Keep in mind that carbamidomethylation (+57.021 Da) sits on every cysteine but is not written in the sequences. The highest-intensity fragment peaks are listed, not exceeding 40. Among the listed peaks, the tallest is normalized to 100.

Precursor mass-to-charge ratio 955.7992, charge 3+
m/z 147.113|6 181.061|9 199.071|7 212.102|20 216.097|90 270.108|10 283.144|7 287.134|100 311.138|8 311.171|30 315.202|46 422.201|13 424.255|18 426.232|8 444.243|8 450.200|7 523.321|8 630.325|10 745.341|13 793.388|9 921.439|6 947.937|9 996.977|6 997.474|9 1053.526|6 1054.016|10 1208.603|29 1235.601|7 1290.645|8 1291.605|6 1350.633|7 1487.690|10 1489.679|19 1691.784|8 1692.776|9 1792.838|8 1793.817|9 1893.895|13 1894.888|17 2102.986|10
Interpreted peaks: 147.113 = y1, 199.071 = b2-NH3, 212.102 = internal PN, 216.097 = b2, 270.108 = b3-NH3, 287.134 = b3, 311.171 = internal PNV, 315.202 = y3, 422.201 = a4, 424.255 = internal PNVL, 426.232 = y4-H2O, 444.243 = y4, 450.200 = b4, 523.321 = internal PNVLV, 630.325 = y5, 793.388 = y6, 921.439 = y7, 996.977 = y17++, 997.474 = y17++ M+1, 1053.526 = y18++, 1208.603 = y21++, 1235.601 = y10, 1350.633 = y11, 1487.690 = y12, 1691.784 = y14, 1692.776 = y14 M+1, 1792.838 = y15, 1893.895 = y16, 1894.888 = y16 M+1
Top candidate: SQAYPNVLVTTGFHDSQVQYWEPAK (very high)
Mods: none
Formula: C131H189N33O40
Error: -0.4 ppm
Intensity explained: 83%
Source protein: PtrB protein (ptrB, Q6MII2)
Species: Bdellovibrio bacteriovorus
Precursor neutral mass: 2864.376 Da
Order taken from the database: S1-Q2, P5-V7, G12-F13, S16-V18, P23-A24

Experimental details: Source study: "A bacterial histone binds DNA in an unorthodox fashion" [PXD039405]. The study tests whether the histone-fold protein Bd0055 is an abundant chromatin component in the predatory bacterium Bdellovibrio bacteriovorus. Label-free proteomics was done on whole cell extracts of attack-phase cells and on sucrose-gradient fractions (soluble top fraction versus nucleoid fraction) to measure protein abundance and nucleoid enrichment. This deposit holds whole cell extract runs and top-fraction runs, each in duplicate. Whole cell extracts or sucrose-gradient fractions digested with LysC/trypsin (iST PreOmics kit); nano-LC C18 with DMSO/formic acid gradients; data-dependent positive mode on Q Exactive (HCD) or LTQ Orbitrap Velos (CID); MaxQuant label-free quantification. Sample details: organism: Bdellovibrio bacteriovorus; material: cells; extract: whole cell extract; method: Q Exactive, HCD, 120 min gradient. Proteins were subjected to digestion with trypsin. Ion dissociation was performed by HCD.